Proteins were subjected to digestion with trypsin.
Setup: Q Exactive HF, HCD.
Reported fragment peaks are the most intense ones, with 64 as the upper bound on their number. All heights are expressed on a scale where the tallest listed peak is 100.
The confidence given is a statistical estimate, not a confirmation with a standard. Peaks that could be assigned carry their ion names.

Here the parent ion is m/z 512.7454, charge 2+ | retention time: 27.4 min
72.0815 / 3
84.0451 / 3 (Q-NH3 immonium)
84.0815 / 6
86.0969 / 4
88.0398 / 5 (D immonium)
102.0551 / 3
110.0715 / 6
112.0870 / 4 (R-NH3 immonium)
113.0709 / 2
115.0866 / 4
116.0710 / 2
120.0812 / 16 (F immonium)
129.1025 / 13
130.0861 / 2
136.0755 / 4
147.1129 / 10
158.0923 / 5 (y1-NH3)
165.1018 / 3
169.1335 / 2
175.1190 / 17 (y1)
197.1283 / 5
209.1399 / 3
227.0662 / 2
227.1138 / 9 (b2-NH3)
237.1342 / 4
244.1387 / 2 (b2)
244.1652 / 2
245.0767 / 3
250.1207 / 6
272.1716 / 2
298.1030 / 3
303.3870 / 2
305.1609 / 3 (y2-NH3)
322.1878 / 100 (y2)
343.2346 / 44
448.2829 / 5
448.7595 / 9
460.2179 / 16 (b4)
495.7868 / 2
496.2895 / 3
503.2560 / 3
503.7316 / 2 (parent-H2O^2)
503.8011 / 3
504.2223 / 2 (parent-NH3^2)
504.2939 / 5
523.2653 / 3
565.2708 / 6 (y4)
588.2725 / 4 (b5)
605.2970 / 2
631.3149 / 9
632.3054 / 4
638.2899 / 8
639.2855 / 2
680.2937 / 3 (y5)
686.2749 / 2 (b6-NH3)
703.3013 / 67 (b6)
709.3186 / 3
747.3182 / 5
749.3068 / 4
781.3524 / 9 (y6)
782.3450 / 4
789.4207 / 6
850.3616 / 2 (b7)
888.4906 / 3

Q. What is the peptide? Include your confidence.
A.
* SRTDQDFR [0.99]

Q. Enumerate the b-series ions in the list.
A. b2, b4, b5, b6 and b7.

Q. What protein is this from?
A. RNA-binding protein 6 (RBM6, P78332), residues 263 to 270.